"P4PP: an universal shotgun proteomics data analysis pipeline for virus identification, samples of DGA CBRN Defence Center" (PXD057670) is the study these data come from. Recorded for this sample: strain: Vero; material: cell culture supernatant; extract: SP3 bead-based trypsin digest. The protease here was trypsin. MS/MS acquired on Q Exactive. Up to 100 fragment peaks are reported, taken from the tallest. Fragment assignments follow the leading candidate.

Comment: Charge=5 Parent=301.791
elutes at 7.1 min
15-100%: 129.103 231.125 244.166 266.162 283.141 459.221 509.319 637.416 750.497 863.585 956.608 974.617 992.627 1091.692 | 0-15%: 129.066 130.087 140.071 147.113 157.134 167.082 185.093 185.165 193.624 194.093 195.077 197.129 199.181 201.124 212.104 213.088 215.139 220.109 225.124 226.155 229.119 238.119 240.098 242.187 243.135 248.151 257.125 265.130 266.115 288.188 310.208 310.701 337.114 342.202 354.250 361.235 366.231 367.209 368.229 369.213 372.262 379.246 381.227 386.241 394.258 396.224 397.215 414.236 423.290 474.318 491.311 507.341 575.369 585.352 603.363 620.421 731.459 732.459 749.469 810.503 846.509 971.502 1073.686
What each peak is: 147.113: y1 +K | 244.166: y2 +P | 372.262: y3 +K | 509.319: y4 +H | 637.416: y5 +K | 750.497: y6 +L | 863.585: y7 +L | 992.627: y8 +E | 1091.692: y9 +V | 414.236: b4 | 129.103: y1-H2O | 130.087: y1-NH3 | 226.155: y2-H2O | 354.250: y3-H2O | 491.311: y4-H2O | 310.701: y5-NH3^2 | 974.617: y8-H2O | 1073.686: y9-H2O | 212.104: b2-H2O | 213.088: b2-NH3 | 283.141: b3-H2O | 396.224: b4-H2O | 386.241: a4 | 201.124: internal VE-CO | 215.139: internal EL-CO | 225.124: internal EL-H2O | 229.119: internal VE | 242.187: internal LK | 243.135: internal EL | 266.162: internal KH | 342.202: internal LVE | 379.246: internal LKH | 394.258: internal KHK | 507.341: internal LKHK
Sequence: QTALVELLKHKPK
Match confidence: 99%
Mods: none
Molecular formula: C69H121N19O18
Theoretical neutral mass: 1503.9137 Da
Share of listed intensity explained: 67%
Bond coverage: 9 of 12
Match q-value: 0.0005
From protein: Albumin (ALB, P02769)
Protein positions: 549-561
Measured neutral mass: 1503.919 Da